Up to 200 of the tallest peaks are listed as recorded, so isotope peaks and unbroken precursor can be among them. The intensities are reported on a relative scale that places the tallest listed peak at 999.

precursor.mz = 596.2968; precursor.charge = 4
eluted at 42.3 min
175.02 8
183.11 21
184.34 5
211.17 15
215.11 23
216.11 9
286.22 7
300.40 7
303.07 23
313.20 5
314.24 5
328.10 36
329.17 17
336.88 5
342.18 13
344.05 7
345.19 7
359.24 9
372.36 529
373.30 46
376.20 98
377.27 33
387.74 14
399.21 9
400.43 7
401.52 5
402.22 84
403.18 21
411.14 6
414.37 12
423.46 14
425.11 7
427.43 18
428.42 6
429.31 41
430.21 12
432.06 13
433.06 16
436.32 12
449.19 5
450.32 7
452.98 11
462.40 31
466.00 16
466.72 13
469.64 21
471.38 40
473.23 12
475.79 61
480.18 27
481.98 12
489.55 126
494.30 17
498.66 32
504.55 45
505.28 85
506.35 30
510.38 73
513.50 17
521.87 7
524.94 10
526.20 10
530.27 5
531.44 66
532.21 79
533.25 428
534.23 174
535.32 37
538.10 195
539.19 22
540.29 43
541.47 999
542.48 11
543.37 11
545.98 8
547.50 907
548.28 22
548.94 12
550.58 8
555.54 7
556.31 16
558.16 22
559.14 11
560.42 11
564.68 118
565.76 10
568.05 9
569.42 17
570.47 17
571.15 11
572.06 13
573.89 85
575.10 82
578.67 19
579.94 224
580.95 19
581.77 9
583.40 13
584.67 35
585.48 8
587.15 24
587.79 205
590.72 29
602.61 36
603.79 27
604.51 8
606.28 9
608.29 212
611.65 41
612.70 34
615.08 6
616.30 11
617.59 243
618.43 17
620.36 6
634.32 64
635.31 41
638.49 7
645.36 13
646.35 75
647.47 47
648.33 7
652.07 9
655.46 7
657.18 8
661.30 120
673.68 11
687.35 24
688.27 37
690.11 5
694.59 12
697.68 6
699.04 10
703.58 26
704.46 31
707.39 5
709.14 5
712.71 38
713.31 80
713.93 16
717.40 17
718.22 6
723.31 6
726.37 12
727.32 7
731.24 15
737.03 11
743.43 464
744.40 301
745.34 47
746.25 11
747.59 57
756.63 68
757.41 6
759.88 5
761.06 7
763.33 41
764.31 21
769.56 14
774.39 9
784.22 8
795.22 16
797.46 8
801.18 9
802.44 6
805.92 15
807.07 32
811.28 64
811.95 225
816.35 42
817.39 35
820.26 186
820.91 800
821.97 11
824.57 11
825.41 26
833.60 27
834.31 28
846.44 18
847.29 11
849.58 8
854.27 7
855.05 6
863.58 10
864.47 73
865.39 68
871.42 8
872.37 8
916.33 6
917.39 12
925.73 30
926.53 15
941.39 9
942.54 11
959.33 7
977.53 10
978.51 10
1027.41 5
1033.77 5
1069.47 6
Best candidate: (tmt)-ETAWGASHHSMSQPIMVQR
Confidence in the match: 0.99
Also possible: none
Error: +0.4 ppm
Protein: Pumilio homolog 2 (PUM2, Q8TB72)
Protein positions: 47-65
Organism: Homo sapiens
Precursor neutral mass: 2381.158 Da
Order not fixed by the main ion series: E1-W4, G5-M11, S12-Q13, Q18-R19
Fragment ions: 547.50 = b13^3+; 372.36 = y6^2+; 743.43 = y6; 533.25 = y4; 617.59 = b15^3+; 579.94 = y10-H2O^2+ or b14^3+; 820.26 = b13^2+; 534.23 = y4 isotope; 661.30 = b16^3+; 402.22 = y3; 713.31 = b11^2+; 646.35 = y5; 833.60 = y15^2+; 303.07 = y2; 403.18 = y3 isotope

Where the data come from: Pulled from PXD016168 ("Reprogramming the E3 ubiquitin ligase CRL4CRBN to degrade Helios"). Sample species: Homo sapiens. The sample: run type: fraction series; strain: Jurkat; material: cells; health: T-cell acute lymphoblastic leukemia cell line; time: 4 hours; tmt channels: vehicle (DMSO) x3, ALV1 1 µM, ALV2 1 µM; fraction: 1. The digestion used trypsin. Instrument used: Orbitrap Fusion Lumos. Fragmentation used: CID. Fragments were measured at unit resolution, so match them within 0.5 m/z.